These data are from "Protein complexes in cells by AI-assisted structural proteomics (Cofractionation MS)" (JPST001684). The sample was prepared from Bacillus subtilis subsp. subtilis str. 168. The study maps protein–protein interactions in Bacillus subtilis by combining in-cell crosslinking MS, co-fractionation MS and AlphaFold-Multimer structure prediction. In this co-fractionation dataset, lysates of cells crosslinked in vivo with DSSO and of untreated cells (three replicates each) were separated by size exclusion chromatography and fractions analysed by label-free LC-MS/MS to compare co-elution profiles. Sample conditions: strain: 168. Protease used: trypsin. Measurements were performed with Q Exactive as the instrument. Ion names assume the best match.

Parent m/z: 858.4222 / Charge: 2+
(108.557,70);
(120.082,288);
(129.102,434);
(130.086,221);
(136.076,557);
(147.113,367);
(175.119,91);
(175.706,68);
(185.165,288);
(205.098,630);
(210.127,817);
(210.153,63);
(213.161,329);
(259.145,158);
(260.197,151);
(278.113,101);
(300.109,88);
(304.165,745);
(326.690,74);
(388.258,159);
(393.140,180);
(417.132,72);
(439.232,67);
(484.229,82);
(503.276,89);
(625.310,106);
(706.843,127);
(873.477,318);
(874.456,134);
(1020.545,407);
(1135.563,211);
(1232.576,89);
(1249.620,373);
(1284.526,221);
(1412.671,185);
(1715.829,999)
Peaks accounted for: 120.08 -> imm(F) | 129.10 -> y1-H2O | 130.09 -> y1-NH3 | 136.08 -> imm(Y) | 147.11 -> y1 | 205.10 -> b2 | 260.20 -> y2 | 278.11 -> int YN | 304.17 -> b3 | 388.26 -> y3 | 393.14 -> int YND | 503.28 -> y4 | 625.31 -> y11(2+) | 706.84 -> y12(2+) | 873.48 -> y8 | 1020.55 -> y9 | 1135.56 -> y10 | 1232.58 -> y11-NH3 | 1249.62 -> y11 | 1412.67 -> y12 | 1715.83 -> parent
Rank 1: FGVYNDFGANKDQLK
Estimated confidence: 99%
Also possible: nothing close
Modifications: none
Formula: C78H114N20O24
Theoretical neutral mass: 1714.8315 Da
Mass error: -1.0 ppm
Bonds covered: 10 of 14
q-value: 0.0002
Source protein: Chaperone protein HtpG (htpG, P46208)
Organism: Bacillus subtilis
Measured neutral mass: 1714.830 Da